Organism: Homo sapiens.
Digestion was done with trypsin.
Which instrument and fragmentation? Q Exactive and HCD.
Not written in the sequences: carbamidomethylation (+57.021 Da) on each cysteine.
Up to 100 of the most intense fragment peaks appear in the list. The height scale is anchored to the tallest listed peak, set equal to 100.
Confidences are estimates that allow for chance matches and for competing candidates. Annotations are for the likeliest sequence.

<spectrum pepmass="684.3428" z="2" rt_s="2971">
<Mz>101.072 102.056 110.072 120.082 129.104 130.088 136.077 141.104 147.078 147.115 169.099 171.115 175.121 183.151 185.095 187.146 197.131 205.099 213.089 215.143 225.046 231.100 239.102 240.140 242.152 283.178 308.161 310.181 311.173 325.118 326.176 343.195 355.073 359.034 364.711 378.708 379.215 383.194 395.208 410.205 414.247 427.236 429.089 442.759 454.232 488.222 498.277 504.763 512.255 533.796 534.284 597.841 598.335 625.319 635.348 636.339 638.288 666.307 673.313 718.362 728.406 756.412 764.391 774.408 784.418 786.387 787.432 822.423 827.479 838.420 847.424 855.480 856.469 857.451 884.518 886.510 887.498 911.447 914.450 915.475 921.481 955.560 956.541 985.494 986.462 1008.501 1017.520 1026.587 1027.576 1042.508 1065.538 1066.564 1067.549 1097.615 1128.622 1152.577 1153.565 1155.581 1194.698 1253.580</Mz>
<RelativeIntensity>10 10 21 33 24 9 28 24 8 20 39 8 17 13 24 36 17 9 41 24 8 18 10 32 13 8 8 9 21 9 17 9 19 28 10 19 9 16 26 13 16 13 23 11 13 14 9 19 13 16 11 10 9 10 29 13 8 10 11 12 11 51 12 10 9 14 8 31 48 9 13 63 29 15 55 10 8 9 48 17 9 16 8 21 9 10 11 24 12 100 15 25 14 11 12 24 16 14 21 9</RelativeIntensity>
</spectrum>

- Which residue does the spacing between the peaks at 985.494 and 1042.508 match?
  Difference 57.014, in line with glycine (G) (residue mass 57.021).

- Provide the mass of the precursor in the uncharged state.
  From (m/z − 1.00728) × 2 we get 1366.671 Da.

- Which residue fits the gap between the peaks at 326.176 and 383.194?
  Difference 57.018, in line with glycine (G) (residue mass 57.021).

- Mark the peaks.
  136.077	immonium Y
175.121	y1
185.095	a2
213.089	b2
308.161	b3-H2O
326.176	b3
383.194	b4
395.208	y3
454.232	b5
673.313	y5
786.387	y6
914.450	y8
985.494	y9
1042.508	y10
1155.581	y11

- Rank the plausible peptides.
  DPIGAGALYDYGR
Confidence in the match: 0.99

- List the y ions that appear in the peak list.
  y1, y3, y5, y6, y8, y9, y10 and y11.